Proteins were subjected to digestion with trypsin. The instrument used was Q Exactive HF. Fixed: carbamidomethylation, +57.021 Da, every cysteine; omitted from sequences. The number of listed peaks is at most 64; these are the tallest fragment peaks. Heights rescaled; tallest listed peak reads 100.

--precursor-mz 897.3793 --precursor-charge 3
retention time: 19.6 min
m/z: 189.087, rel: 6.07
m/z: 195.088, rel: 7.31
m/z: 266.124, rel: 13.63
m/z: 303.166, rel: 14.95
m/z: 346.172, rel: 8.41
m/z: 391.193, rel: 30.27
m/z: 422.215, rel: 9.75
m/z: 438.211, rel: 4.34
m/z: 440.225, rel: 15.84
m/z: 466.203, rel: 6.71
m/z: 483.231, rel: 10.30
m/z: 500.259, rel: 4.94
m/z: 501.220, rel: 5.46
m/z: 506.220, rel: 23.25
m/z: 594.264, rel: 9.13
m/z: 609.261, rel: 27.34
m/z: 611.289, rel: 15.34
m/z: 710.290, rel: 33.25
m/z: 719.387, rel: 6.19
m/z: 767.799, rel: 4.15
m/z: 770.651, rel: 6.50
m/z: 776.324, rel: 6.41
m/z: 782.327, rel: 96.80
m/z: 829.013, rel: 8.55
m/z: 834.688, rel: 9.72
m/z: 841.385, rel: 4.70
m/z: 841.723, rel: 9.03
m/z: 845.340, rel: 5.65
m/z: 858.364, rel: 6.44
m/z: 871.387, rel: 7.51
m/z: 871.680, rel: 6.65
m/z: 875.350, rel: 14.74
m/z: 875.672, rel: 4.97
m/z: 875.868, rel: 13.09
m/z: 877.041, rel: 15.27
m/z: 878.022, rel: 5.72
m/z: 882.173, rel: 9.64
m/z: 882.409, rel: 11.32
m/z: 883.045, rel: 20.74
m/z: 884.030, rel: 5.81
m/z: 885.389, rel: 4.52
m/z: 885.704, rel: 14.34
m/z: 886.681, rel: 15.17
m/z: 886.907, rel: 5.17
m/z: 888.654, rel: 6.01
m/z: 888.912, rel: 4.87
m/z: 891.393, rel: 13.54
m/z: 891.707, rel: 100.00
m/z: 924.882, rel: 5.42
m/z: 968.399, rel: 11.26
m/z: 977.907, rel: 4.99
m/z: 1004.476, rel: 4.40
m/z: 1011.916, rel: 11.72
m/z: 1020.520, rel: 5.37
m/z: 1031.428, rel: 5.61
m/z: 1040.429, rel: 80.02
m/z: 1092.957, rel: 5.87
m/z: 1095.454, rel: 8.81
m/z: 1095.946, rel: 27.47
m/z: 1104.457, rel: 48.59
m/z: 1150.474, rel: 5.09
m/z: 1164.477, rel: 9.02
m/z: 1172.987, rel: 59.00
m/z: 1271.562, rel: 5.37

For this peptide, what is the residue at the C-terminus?
Arginine, symbol R.

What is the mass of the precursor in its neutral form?
M = (m/z − 1.00728) × 3 = 2689.116 Da.

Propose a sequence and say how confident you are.
TSR(+0.98)HQGSSVSQDSDSERHSDDSER
Chance of being right: 90%

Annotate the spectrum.
189.087 -> b2; 266.124 -> HQ internal; 346.172 -> b3; 391.193 -> y3; 466.203 -> b4-NH3; 483.231 -> b4; 501.220 -> y8^2+; 506.220 -> y4; 594.264 -> b5-NH3; 609.261 -> y10^2+; 611.289 -> b5; 710.290 -> y12^2+; 767.799 -> y13^2+; 782.327 -> y21^3+; 834.688 -> y22^3+; 845.340 -> y7; 875.350 -> y15^2+; 891.707 -> precursor-NH3^3+; 924.882 -> y16^2+; 968.399 -> y17^2+; 1011.916 -> y18^2+; 1031.428 -> y19-H2O^2+; 1040.429 -> y19^2+; 1092.957 -> b20^2+; 1095.454 -> y20-H2O^2+; 1095.946 -> y20-NH3^2+; 1104.457 -> y20^2+; 1150.474 -> b21^2+; 1164.477 -> y21-NH3^2+; 1172.987 -> y21^2+; 1271.562 -> b12